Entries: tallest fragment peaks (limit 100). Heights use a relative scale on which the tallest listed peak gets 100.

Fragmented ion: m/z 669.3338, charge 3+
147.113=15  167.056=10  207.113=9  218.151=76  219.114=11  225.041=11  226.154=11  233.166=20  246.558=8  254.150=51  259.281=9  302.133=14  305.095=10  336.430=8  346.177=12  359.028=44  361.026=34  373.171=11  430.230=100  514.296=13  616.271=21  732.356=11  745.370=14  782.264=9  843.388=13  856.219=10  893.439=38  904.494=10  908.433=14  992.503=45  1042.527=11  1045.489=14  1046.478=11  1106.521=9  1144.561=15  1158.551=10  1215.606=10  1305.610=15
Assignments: y1+ 147.113 | y2+ 218.151 | y4+ 430.230 | y7+ 745.370 | y8+ 908.433 | y9+ 1045.489 | y10+ 1144.561 | y11+ 1215.606 | b3-H2O+ 254.150 | int(FA) 219.114 | int(SDV) 302.133 | int(ASDV) 373.171
Peptide: GTIFASDVAVHYSLDPDAK, high
Modifications: none | Chemical formula: C90H136N22O30 | Calculated monoisotopic mass: 2004.9793 Da | Matched intensity: 46% | Protein: Amidohydrolase-related domain-containing protein (SMACR_09539, A0A8S9A0V4) | Location: 708-726 | Protein's organism: Sordaria macrospora | Observed mass: 2004.980 Da

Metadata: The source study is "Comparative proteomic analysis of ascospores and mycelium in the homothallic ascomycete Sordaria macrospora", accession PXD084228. Taxonomy: Sordaria macrospora. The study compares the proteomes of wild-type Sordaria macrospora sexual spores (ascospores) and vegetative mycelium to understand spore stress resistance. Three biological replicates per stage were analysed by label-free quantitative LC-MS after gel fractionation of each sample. Sample conditions: genotype: wild type; medium: SWG medium. Protein digestion was performed with trypsin. Spectra from Q Exactive HF, fragmentation method HCD.